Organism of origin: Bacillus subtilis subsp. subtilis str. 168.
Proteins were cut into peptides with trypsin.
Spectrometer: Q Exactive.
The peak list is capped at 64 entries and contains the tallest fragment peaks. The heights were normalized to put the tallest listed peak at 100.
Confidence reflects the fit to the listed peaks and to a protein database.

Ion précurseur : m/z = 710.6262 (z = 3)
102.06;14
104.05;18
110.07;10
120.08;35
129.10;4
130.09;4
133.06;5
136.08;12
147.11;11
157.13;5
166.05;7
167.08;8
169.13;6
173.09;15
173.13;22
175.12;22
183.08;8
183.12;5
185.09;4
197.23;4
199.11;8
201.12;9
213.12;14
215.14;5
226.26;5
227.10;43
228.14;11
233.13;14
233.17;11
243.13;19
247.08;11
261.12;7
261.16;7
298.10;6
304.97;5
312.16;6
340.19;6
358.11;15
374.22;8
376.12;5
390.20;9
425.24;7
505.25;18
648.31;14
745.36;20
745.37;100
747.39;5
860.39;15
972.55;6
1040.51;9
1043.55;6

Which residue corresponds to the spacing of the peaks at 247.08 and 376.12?
Here the gap is 129.04, a match for glutamate (E) with its residue mass of 129.04.

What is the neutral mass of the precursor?
It comes to 2128.857 Da, via (m/z − 1.00728) × 3.

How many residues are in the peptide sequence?
A total of 17 residues.

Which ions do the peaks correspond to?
[(175.12, "y(1)"), (374.22, "y(3)"), (505.25, "y(4)"), (648.31, "y(5)"), (745.37, "y(6)"), (860.39, "y(7)"), (247.08, "b(2)"), (376.12, "b(3)"), (358.11, "b(3)-H2O"), (215.14, "internal-LE-CO"), (233.17, "internal-FL-CO"), (243.13, "internal-LE"), (261.16, "internal-FL"), (390.20, "internal-EFL"), (102.06, "immonium E"), (104.05, "immonium M"), (120.08, "immonium F")]

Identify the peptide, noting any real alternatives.
* MDENMEFLEMDPE[Methyl]MAQR (fairly confident, 90%)